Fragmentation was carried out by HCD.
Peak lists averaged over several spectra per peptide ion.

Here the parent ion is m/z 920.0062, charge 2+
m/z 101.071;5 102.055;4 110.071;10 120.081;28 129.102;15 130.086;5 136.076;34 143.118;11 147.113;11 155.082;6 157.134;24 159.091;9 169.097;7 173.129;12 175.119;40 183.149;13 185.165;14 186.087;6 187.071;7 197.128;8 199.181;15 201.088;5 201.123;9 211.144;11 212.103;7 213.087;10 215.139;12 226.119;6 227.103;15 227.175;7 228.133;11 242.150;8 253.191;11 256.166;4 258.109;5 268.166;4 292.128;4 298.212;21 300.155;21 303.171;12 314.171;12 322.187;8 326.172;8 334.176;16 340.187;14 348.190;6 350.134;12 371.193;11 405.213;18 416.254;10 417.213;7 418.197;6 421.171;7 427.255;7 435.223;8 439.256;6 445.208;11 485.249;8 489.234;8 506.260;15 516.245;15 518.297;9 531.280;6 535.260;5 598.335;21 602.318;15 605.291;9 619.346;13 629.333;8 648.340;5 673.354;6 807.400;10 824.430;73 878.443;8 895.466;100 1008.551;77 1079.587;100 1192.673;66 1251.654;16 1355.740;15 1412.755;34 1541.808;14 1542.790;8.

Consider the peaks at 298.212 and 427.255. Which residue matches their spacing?
The separation is 129.043, consistent with glutamate (E) at residue mass 129.043.

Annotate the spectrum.
175.119: y1+, 322.187: y2+, 485.249: y3+, 598.335: y4+, 824.430: y6+, 895.466: y7+, 1008.551: y8+, 1079.587: y9+, 1192.673: y10+, 1355.740: y11+, 1412.755: y12+, 1541.808: y13+, 298.212: b3+, 427.255: b4+, 807.400: y6-NH3+, 878.443: y7-NH3+, 629.333: b6-H2O+, 157.134: a2+, 169.097: AP internal, 187.071: EG internal, 227.103: PE internal, 256.166: AIA internal, 300.155: LEG internal, 314.171: ALE internal, 334.176: GYL internal, 340.187: PEL internal, 348.190: YLA internal, 350.134: EGY internal, 371.193: ALEG internal, 405.213: GYLA internal, 102.055: imm. E, 120.081: imm. F, 136.076: imm. Y, 1542.790: y13+ isotope

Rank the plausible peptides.
1. LALEGYLAIAPELYFR - near certain, 99%

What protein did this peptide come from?
Putative carboxymethylenebutenolidase (ysgA, P56262), residues 79 to 94.

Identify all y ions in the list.
y1, y2, y3, y4, y6, y7, y8, y9, y10, y11, y12 and y13.